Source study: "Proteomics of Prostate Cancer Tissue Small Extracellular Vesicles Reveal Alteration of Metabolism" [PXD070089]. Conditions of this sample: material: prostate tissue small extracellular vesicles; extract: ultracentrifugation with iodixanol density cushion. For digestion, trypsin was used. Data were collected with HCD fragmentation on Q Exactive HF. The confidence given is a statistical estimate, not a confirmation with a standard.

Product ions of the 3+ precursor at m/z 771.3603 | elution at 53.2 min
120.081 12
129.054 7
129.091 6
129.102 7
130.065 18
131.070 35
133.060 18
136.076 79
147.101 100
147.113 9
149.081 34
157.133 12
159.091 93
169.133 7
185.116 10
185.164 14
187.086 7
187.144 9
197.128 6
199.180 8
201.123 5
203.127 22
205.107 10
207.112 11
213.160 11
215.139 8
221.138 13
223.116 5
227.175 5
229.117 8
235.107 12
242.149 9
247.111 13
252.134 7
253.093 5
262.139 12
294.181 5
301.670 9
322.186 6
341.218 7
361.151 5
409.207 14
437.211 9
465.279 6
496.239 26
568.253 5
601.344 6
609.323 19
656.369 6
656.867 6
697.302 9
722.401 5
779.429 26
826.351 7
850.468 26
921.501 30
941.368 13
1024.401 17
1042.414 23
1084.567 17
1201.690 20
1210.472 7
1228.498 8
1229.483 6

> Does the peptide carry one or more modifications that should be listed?
No, nothing to report.

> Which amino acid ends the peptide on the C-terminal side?
Lysine, written K.

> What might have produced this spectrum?
AIHDMEEDTWYAAGILSFDK (99%)

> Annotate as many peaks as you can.
159.091,immonium W
136.076,immonium Y
921.501,y9
850.468,y8
779.429,y7
496.239,y4
1042.414,b9
609.323,y5
1024.401,b9-H2O
1084.567,y10
409.207,y3
941.368,b8
262.139,y2
235.107,int. YA
157.133,a2
120.081,immonium F
207.112,int. YA-CO
205.107,y3 2+
242.149,int. AGI
697.302,b6
437.211,b4
147.113,y1
199.180,int. IL-CO
1228.498,b10
1210.472,b10-H2O
129.102,y1-H2O
322.186,b3
722.401,y6
201.123,int. LS
568.253,b5
227.175,int. IL
253.093,int. HD

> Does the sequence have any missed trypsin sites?
Zero missed sites.

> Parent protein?
Haptoglobin (Hp, Q61646), residues 301 to 320.

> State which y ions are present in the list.
y1, y2, y3, y4, y5, y6, y7, y8, y9 and y10.